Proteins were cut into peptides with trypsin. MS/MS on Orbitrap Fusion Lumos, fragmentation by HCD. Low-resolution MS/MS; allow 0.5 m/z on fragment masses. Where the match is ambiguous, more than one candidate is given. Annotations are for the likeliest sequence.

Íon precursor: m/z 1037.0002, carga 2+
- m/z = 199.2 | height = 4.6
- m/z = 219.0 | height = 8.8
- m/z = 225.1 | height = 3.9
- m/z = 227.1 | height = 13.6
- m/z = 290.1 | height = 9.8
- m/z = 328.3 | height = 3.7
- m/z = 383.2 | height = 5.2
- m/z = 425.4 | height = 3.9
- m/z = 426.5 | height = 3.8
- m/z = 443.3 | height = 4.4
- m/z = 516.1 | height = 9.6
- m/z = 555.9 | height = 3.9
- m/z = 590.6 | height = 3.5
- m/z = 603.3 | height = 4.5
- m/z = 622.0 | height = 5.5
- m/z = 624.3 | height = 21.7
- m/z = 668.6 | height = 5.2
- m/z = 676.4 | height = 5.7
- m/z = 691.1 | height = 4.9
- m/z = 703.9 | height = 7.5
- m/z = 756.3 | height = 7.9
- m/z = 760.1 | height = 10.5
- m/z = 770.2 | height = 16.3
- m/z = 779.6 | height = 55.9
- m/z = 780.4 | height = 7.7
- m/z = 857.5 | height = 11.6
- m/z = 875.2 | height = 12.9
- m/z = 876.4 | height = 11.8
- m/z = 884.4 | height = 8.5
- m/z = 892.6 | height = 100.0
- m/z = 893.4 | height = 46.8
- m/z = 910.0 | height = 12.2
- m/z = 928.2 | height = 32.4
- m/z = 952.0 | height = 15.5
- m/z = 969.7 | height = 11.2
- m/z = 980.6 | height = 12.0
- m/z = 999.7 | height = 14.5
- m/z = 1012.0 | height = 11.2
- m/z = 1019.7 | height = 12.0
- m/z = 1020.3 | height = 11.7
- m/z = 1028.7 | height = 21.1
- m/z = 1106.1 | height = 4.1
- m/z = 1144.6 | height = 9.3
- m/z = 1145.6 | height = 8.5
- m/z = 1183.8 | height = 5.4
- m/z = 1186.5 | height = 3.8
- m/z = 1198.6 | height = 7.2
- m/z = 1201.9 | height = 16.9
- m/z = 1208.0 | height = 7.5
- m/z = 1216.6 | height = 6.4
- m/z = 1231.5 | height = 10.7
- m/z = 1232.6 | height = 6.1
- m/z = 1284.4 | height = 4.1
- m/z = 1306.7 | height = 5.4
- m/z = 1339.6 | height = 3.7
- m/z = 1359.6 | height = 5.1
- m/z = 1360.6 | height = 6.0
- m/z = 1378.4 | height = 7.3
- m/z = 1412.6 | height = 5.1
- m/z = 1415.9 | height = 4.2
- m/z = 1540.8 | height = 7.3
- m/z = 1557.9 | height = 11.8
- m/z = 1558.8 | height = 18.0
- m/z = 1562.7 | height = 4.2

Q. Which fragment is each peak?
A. 219.0 [b2] | 290.1 [b3] | 383.2 [y3] | 516.1 [b5] | 756.3 [y7] | 779.6 [y15²⁺] | 857.5 [y8] | 892.6 [y17²⁺] | 928.2 [y18²⁺] | 1144.6 [y11] | 1198.6 [b12-H2O] | 1216.6 [b12] | 1231.5 [y12] | 1232.6 [y12 iso1] | 1359.6 [y13] | 1540.8 [y15-NH3] | 1557.9 [y15] | 1562.7 [b16]

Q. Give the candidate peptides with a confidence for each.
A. SMAPEPTQSSTVTSSAQHVK
Conf.: firm, 99%
Runners-up: -

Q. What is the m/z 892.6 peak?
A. m/z 892.6 is y17²⁺: the last 17 residues (PEPTQSSTVTSSAQHVK), charge 2+.

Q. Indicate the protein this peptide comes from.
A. Bridge-like lipid transfer protein family member 3B (Bltp3b, A2RSJ4), residues 273 to 292.

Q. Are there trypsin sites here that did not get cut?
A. The peptide contains none.

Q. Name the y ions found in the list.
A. y3, y7, y8, y11, y12, y13, y15, y17 and y18.